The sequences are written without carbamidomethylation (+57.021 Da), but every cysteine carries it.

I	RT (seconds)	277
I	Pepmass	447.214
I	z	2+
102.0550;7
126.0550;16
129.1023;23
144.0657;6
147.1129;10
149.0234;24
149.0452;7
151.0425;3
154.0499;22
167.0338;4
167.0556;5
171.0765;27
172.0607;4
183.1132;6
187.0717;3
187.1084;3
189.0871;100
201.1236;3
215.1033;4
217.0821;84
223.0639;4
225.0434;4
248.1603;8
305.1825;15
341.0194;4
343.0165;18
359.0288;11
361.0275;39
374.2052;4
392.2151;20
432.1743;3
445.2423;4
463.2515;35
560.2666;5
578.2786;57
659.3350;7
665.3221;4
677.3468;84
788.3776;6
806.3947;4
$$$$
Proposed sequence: SEVDASGTK
Confidence: 0.99
Not ruled out: -
Mods: none; Chemical formula: C35H60N10O17; Monoisotopic mass: 892.4138 Da; Backbone bonds with an ion: 8 of 8; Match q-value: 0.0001; Measured neutral mass: 892.413 Da
Peak annotations:
m/z 102.0550: E immonium
m/z 129.1023: y1-H2O
m/z 147.1129: y1
m/z 187.0717: int(DA)
m/z 187.1084: int(VD-CO)
m/z 189.0871: a2
m/z 215.1033: int(VD)
m/z 217.0821: b2
m/z 248.1603: y2
m/z 305.1825: y3
m/z 374.2052: y4-H2O
m/z 392.2151: y4
m/z 445.2423: y5-H2O
m/z 463.2515: y5
m/z 560.2666: y6-H2O
m/z 578.2786: y6
m/z 659.3350: y7-H2O
m/z 677.3468: y7
m/z 788.3776: y8-H2O
m/z 806.3947: y8

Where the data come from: The proteins were cleaved with trypsin. The instrument was Orbitrap Exploris 480.